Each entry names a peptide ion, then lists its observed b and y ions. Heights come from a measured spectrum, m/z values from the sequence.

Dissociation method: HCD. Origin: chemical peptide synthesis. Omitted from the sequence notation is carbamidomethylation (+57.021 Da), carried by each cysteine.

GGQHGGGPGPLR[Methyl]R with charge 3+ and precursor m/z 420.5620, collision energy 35
115.050 / 0.10 = b(2)
175.119 / 0.22 = y(1)
243.109 / 0.01 = b(3)
278.190 / 0.04 = y(4)++
355.227 / 0.07 = y(6)++
380.168 / 0.01 = b(4)
383.738 / 0.06 = y(7)++
412.248 / 0.18 = y(8)++
440.759 / 1.00 = y(9)++
509.289 / 0.23 = y(10)++
551.232 / 0.05 = b(7)
555.373 / 0.02 = y(4)

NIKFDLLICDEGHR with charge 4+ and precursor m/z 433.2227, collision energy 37
156.593 / 0.03 = y(2)++
175.119 / 0.42 = y(1)
185.103 / 0.03 = y(3)++
205.094 / 0.06 = y(5)+++
228.134 / 0.06 = b(2)
307.138 / 0.03 = y(5)++
312.178 / 0.10 = y(2)
356.229 / 0.04 = b(3)
369.199 / 0.51 = y(3)
387.153 / 0.34 = y(6)++
443.695 / 0.10 = y(7)++
498.242 / 0.63 = y(4)
500.237 / 0.02 = y(8)++
503.298 / 0.03 = b(4)
613.269 / 0.64 = y(5)
618.325 / 0.20 = b(5)
731.409 / 0.11 = b(6)
773.299 / 1.00 = y(6)
886.384 / 0.12 = y(7)
999.468 / 0.01 = y(8)

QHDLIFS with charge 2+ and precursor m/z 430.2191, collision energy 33
106.050 / 0.68 = y(1)
253.118 / 0.55 = y(2)
266.125 / 0.29 = b(2)
381.152 / 0.67 = b(3)
494.236 / 1.00 = b(4)
607.320 / 0.51 = b(5)

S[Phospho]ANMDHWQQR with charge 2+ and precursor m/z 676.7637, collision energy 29
175.119 / 0.33 = y(1)
303.178 / 0.26 = y(2)
353.086 / 0.15 = b(3)
377.691 / 0.28 = y(5)++
431.236 / 0.57 = y(3)
435.204 / 0.15 = y(6)++
500.725 / 0.46 = y(7)++
557.746 / 0.68 = y(8)++
593.265 / 0.38 = y(9)++
617.315 / 1.00 = y(4)
736.212 / 0.07 = b(6)
754.374 / 0.85 = y(5)
869.401 / 0.76 = y(6)
1000.442 / 0.54 = y(7)
1114.485 / 0.09 = y(8)

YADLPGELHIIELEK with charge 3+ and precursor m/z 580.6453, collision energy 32
147.113 / 0.07 = y(1)
235.108 / 0.18 = b(2)
276.155 / 0.05 = y(2)
350.135 / 0.33 = b(3)
389.239 / 0.05 = y(3)
441.258 / 0.03 = y(7)++
497.800 / 0.02 = y(8)++
518.282 / 0.04 = y(4)
562.322 / 0.01 = y(9)++
590.832 / 0.06 = y(10)++
631.366 / 0.07 = y(5)
639.359 / 1.00 = y(11)++
695.901 / 0.09 = y(12)++
744.450 / 0.06 = y(6)
753.414 / 0.06 = y(13)++
788.933 / 0.04 = y(14)++
881.509 / 0.08 = y(7)
994.593 / 0.03 = y(8)
1180.657 / 0.04 = y(10)
1277.710 / 0.07 = y(11)

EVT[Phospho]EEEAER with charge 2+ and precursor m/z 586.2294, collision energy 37
175.119 / 0.34 = y(1)
229.118 / 0.08 = b(2)
304.162 / 0.13 = y(2)
375.199 / 0.47 = y(3)
410.132 / 0.01 = b(3)
504.241 / 0.66 = y(4)
633.284 / 1.00 = y(5)
762.326 / 0.43 = y(6)
943.340 / 0.01 = y(7)

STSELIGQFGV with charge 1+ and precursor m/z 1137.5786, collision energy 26
322.176 / 0.28 = y(3)
405.162 / 0.17 = b(4)
450.235 / 0.15 = y(4)
507.256 / 0.26 = y(5)
518.246 / 1.00 = b(5)
620.340 / 0.38 = y(6)
631.330 / 0.69 = b(6)
688.351 / 0.18 = b(7)
733.424 / 0.17 = y(7)
816.410 / 0.43 = b(8)
963.478 / 0.69 = b(9)
1020.500 / 0.18 = b(10)

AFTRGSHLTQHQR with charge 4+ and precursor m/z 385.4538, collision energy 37
175.119 / 0.78 = y(1)
220.622 / 0.26 = y(3)++
303.178 / 0.56 = y(2)
379.191 / 0.09 = b(7)++
391.717 / 0.07 = y(6)++
440.236 / 0.73 = y(3)
568.295 / 0.56 = y(4)
669.343 / 1.00 = y(5)
757.374 / 0.10 = b(7)
782.427 / 0.20 = y(6)

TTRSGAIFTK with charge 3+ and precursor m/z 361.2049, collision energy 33
147.113 / 0.84 = y(1)
198.118 / 0.03 = y(3)++
203.103 / 0.02 = b(2)
248.160 / 1.00 = y(2)
254.660 / 0.02 = y(4)++
359.204 / 0.11 = b(3)
362.205 / 0.03 = y(7)++
395.229 / 0.72 = y(3)
417.727 / 0.02 = b(8)++
440.256 / 0.07 = y(8)++
446.236 / 0.05 = b(4)
490.780 / 0.31 = y(9)++
503.257 / 0.35 = b(5)
508.313 / 0.11 = y(4)
574.294 / 0.91 = b(6)
579.350 / 0.02 = y(5)
636.372 / 0.01 = y(6)
687.378 / 0.12 = b(7)
723.404 / 0.03 = y(7)
834.447 / 0.05 = b(8)

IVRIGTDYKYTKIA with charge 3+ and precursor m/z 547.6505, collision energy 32
203.139 / 0.28 = y(2)
213.160 / 0.13 = b(2)
331.234 / 0.08 = y(3)
362.224 / 0.08 = y(6)++
378.224 / 0.05 = b(7)++
432.282 / 0.06 = y(4)
443.755 / 0.36 = y(7)++
595.345 / 0.24 = y(5)
605.335 / 0.11 = b(10)++
655.859 / 0.22 = b(11)++
719.906 / 0.47 = b(12)++
723.440 / 0.13 = y(6)
755.441 / 1.00 = b(7)
918.504 / 0.20 = b(8)
1046.599 / 0.09 = b(9)
1209.663 / 0.06 = b(10)

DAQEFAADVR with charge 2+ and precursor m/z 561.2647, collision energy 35
175.119 / 0.11 = y(1)
187.071 / 0.22 = b(2)
274.187 / 1.00 = y(2)
315.130 / 0.13 = b(3)
339.682 / 0.01 = y(6)++
389.214 / 0.08 = y(3)
444.173 / 0.07 = b(4)
460.251 / 0.17 = y(4)
531.289 / 0.34 = y(5)
678.357 / 0.54 = y(6)
807.400 / 0.44 = y(7)
935.458 / 0.08 = y(8)